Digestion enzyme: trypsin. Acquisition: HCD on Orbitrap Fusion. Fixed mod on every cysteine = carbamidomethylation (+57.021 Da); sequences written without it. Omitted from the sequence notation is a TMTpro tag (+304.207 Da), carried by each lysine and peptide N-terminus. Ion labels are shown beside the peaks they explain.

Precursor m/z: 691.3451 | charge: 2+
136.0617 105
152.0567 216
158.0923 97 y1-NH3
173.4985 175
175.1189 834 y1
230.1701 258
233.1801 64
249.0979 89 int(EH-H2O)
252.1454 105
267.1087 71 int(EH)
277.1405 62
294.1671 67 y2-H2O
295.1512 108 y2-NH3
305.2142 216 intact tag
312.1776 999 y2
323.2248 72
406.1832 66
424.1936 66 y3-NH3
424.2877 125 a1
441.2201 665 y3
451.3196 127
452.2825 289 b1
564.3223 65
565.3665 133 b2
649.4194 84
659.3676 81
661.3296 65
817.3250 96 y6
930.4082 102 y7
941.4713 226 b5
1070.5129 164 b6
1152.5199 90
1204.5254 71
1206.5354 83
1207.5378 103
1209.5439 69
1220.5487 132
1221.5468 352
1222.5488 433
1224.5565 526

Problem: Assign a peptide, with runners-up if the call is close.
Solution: FLTCDEHR
Confidence in the match: confident

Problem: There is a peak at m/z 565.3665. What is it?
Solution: The peak at m/z 565.3665 is the ion b2, which here means the first 2 residues (FL), charge 1+.

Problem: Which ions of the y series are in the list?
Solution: y1, y2, y3, y6 and y7.

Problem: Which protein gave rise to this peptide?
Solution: Inositol 1,4,5-trisphosphate-gated calcium channel ITPR1 (Itpr1, P29994), residues 250 to 257.

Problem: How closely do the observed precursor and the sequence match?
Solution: The expected m/z is 691.3463, making the error -1.8 ppm.